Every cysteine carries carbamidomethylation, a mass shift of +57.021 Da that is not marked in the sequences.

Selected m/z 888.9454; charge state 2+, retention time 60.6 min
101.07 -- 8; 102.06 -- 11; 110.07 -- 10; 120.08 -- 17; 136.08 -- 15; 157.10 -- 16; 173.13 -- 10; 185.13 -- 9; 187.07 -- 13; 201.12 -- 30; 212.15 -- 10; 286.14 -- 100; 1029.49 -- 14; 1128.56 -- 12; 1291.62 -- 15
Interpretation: VGEVTYVELLM(ox)DAEGK(+8) - highly likely, 90%
Monoisotopic mass: 1775.8743 Da
Mass error: +1.1 ppm
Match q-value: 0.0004
Protein match: Heterogeneous nuclear ribonucleoprotein M (HNRNPM, P52272)
Explained peaks: 286.14 = b3 | 201.12 = internal-VT | 157.10 = b2 | 136.08 = imm(Y) | 1291.62 = y11 | 1029.49 = y9 | 187.07 = internal-GE | 1128.56 = y10 | 102.06 = imm(E) | 173.13 = internal-VT-CO | 212.15 = y2

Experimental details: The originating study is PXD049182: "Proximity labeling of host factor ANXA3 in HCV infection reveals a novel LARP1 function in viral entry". Sample details: organism: Homo sapiens; hepatitis C virus; strain: Huh7.5; material: cell lysate streptavidin pull-down; extract: biotinylated proteins, streptavidin enrichment, in-gel trypsin digest. Digest: trypsin. Run on Q Exactive, fragmented with HCD.